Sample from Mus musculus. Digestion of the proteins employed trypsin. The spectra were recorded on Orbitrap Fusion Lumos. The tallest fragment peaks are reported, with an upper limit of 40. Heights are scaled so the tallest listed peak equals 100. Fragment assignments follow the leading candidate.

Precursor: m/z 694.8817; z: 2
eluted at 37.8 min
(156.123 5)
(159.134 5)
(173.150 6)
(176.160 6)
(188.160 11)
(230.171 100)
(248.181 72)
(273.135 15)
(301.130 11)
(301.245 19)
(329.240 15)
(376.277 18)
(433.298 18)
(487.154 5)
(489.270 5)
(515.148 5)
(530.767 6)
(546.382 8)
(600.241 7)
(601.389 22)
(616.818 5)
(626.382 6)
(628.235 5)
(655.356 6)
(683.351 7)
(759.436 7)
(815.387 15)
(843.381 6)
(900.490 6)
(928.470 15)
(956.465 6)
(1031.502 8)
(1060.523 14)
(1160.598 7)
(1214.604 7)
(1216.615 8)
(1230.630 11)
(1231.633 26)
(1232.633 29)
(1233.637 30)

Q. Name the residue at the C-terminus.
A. K, that is, lysine.

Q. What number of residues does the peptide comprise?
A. The peptide has 7 residues.

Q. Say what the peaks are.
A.
| m/z | ion |
|---|---|
| 230.171 | cleaved tag |
| 301.245 | a1 |
| 329.240 | b1 |
| 376.277 | y1 |
| 433.298 | y2 |
| 489.270 | b2 |
| 515.148 | internal-C[Carbamidomethyl]H[Carbamidomethyl]C[Carbamidomethyl] |
| 530.767 | y6(2+) |
| 546.382 | y3 |
| 628.235 | internal-C[Carbamidomethyl]H[Carbamidomethyl]C[Carbamidomethyl]L |
| 655.356 | a3 |
| 683.351 | b3 |
| 815.387 | a4 |
| 843.381 | b4 |
| 900.490 | y5 |
| 928.470 | a5 |
| 956.465 | b5 |
| 1060.523 | y6 |

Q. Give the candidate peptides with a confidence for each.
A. {"[TMT6plex]-VC[Carbamidomethyl]H[Carbamidomethyl]C[Carbamidomethyl]LGK[TMT6plex]": 0.90}

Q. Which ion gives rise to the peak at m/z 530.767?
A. The peak at m/z 530.767 is y6(2+): the last 6 residues (CHCLGK), charge 2+.